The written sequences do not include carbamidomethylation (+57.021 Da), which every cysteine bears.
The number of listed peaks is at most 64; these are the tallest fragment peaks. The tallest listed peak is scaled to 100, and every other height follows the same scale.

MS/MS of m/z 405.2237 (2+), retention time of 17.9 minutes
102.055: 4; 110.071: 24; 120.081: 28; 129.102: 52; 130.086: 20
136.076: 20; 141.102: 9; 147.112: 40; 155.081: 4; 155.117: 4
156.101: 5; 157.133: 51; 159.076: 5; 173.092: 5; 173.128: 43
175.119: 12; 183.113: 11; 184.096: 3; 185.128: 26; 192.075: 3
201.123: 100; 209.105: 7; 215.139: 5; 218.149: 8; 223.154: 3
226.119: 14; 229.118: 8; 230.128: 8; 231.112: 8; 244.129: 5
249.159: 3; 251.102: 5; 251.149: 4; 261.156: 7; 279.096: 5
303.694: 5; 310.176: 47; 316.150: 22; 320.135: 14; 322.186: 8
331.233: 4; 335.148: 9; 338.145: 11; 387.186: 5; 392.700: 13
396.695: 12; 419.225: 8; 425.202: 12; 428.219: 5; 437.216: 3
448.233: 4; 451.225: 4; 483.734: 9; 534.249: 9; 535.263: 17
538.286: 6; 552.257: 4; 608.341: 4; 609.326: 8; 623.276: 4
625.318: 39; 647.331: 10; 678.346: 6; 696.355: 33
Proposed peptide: LSALDYK
Certainty: favoured
Also possible: LASYLDK, outside chance
Different peptides fit this precursor.
Neutral mass: 808.433 Da
Ion assignments for the first candidate:
129.10: y1-18
130.09: y1-17
136.08: Y immonium
147.11: y1
173.13: a2
183.11: b2-18
201.12: b2
310.18: y2
387.19: internal SALD
425.20: y3
538.29: y4
609.33: y5
678.35: y6-18
696.36: y6

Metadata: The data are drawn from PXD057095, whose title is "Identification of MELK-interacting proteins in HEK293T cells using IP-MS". Taxonomy: Homo sapiens. Peptides were generated by digestion with trypsin. Measured on Q Exactive HF (HCD).